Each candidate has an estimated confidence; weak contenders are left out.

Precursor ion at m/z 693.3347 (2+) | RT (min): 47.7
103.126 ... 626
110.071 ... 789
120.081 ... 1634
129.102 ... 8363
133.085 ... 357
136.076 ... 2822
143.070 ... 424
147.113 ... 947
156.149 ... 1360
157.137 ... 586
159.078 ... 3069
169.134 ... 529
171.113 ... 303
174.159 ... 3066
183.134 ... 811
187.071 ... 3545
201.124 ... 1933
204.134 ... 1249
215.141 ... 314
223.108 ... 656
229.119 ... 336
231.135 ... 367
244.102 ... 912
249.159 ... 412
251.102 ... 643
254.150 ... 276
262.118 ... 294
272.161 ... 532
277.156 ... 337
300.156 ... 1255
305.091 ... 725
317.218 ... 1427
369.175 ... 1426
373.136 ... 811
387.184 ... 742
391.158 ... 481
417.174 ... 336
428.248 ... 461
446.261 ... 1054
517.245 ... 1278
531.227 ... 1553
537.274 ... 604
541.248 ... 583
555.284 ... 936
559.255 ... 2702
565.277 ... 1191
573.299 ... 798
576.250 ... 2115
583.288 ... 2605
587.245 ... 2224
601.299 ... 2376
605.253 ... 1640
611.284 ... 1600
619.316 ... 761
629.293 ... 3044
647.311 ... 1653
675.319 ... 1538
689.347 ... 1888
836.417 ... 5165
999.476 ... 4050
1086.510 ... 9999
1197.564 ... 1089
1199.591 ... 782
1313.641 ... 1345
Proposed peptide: DAISYFNEELGK (confidence 0.99)
Elemental formula: C62H92N14O22 | Calculated mass: 1384.6511 Da | Precursor mass error: +2.7 ppm | Measured neutral mass: 1384.655 Da
Annotation: y9 at 1086.510 | y1-H2O at 129.102 | y7 at 836.417 | y8 at 999.476 | b2 at 187.071 | a2 at 159.078 | immonium Y at 136.076 | internal IS at 201.124 | y6 at 689.347 | immonium F at 120.081 | y3 at 317.218 | b4-H2O at 369.175 | b3 at 300.156 | y2 at 204.134 | y4 at 446.261 | y1 at 147.113 | internal NEE at 373.136 | y10 at 1199.591 | b4 at 387.184 | internal SY-CO at 223.108 | internal SY at 251.102 | a3 at 272.161 | internal FNE at 391.158 | y4-H2O at 428.248 | internal LG at 171.113 | internal FN at 262.118

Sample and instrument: Protease: trypsin.